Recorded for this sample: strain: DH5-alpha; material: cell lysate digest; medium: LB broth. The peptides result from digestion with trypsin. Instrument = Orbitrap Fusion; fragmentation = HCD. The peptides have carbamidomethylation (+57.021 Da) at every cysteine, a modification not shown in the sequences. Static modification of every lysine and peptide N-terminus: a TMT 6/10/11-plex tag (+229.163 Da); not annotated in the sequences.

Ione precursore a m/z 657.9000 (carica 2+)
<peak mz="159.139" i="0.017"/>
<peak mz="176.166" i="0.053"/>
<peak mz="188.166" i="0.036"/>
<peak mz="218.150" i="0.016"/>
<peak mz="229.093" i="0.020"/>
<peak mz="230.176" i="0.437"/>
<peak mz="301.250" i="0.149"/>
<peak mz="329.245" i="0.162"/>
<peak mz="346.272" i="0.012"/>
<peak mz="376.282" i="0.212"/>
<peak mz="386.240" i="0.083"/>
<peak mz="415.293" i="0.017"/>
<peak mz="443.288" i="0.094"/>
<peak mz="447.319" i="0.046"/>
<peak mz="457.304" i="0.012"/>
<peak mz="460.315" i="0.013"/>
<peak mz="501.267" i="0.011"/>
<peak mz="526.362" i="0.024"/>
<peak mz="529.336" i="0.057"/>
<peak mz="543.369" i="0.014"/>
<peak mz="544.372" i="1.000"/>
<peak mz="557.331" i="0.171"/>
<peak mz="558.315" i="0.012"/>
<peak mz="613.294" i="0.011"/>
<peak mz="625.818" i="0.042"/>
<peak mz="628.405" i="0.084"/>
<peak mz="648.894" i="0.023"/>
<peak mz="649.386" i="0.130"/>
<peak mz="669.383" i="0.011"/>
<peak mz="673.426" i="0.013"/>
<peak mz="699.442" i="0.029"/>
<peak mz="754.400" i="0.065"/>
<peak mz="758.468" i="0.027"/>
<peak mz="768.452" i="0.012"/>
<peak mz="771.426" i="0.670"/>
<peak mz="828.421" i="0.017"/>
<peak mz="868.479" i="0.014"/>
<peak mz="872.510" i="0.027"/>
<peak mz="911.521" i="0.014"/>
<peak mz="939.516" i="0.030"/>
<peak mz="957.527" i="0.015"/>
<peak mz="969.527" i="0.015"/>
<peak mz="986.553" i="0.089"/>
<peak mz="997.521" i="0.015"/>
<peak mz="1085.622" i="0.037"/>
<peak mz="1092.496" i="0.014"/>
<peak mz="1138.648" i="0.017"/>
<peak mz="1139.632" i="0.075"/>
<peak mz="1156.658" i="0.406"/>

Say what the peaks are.
376.282: y1 +K
447.319: y2 +A
544.372: y3 +P
758.468: y5 +VD
872.510: y6 +N
986.553: y7 +N
329.245: b1 +V
443.288: b2 +N
557.331: b3 +N
771.426: b5 +VD
868.479: b6 +P
939.516: b7 +A
526.362: y3-H2O
969.527: y7-NH3
754.400: b5-NH3
301.250: a1
415.293: a2
529.336: a3
911.521: a7
648.894: precursor-H2O 2+
649.386: precursor-NH3 2+
229.093: internal-NN

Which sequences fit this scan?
{"VNNVDPAK": "99%"}

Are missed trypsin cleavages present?
There are none.

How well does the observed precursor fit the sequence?
With a calculated m/z of 657.8927, the error comes to +11.1 ppm.

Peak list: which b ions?
b1, b2, b3, b5, b6 and b7.